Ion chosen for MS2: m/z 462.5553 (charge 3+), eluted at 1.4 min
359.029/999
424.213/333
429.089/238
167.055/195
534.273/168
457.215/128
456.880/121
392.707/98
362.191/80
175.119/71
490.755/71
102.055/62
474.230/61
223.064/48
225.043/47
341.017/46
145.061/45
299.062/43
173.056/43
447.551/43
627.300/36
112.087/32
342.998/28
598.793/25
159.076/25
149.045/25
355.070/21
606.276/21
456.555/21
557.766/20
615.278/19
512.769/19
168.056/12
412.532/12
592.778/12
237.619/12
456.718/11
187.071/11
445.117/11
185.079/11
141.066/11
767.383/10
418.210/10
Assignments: 424.213 y12+++ | 534.273 y10-NH3++ | 457.215 prec-NH3+++ isotope | 456.880 prec-NH3+++ | 392.707 y7++ | 362.191 y10+++ | 175.119 y1 | 490.755 y9-NH3++ | 102.055 Imm-E | 474.230 y4 | 145.061 a2 | 173.056 b2 | 627.300 y12-NH3++ | 112.087 Imm-R-NH3 | 598.793 y11-NH3++ | 606.276 b12++ | 456.555 prec-H2O+++ | 237.619 y4++ | 456.718 b9++ | 767.383 y7-NH3
Best candidate: DGESGRPGRP(ox)GER 40% / something else 60%

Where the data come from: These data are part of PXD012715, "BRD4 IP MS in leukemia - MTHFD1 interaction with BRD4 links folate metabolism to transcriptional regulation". The sample was prepared from Homo sapiens. Sample details: material: nuclear extract of leukemia cells; treatment: IgG control pull-down; extract: BRD4 immunopurification, on-bead digest. The digest was prepared with trypsin. The peptide ions were fragmented by HCD; the mass spectrometer was Q Exactive.